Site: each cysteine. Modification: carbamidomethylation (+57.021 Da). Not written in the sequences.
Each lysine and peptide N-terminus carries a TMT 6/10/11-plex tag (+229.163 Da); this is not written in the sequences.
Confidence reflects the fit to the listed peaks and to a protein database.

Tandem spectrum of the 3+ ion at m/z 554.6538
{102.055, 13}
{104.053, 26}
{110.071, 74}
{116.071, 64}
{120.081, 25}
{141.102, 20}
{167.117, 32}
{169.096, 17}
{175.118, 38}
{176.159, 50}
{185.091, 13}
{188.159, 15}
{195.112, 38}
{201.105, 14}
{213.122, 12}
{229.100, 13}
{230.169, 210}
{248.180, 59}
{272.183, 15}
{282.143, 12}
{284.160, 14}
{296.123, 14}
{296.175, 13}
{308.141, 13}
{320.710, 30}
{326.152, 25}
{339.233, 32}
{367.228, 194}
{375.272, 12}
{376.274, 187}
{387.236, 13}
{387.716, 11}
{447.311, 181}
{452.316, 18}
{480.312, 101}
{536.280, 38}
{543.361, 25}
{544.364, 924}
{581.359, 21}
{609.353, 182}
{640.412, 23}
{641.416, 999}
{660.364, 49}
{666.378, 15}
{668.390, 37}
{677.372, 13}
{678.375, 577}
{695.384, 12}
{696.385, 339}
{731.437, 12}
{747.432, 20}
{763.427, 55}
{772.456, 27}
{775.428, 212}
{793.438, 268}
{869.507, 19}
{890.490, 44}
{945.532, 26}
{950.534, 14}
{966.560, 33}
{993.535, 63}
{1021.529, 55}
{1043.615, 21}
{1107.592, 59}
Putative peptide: HLESPPMPPAK
Assignment confidence: firm, 99%
Modifications: only the fixed ones
Formula: C70[13C]8H126N16[15N]2O19S
Calculated monoisotopic mass: 1660.9376 Da
Precursor mass error: +1.2 ppm
Explained intensity: 87%
Bond coverage: 10 of 10
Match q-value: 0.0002
From protein: Disease resistance R13L4/SHOC-2-like LRR domain-containing protein (NEMVEDRAFT_v1g173264, A7SQP8)
Location: 249-259
Observed mass: 1660.940 Da
Marked peaks: 376.274 y1; 447.311 y2; 544.364 y3; 641.416 y4; 772.456 y5; 869.507 y6; 966.560 y7; 367.228 b1; 480.312 b2; 609.353 b3; 696.385 b4; 793.438 b5; 890.490 b6; 1021.529 b7; 296.175 b3-H2O++; 678.375 b4-H2O; 775.428 b5-H2O; 339.233 a1; 452.316 a2; 581.359 a3; 668.390 a4; 993.535 a7; 141.102 internal PA-CO; 167.117 internal PP-CO; 169.096 internal PA; 185.091 internal SP; 195.112 internal PP; 201.105 internal PM-CO; 229.100 internal PM; 282.143 internal SPP; 326.152 internal PPM; 102.055 immonium E; 104.053 immonium M; 110.071 immonium H; 230.169 whole tag

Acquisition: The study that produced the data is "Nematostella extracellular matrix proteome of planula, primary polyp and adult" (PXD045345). The sample analysed here came from Nematostella vectensis. Sample conditions: material: decellularized mesoglea (extracellular matrix). Cleaved with trypsin. Measured on Q Exactive.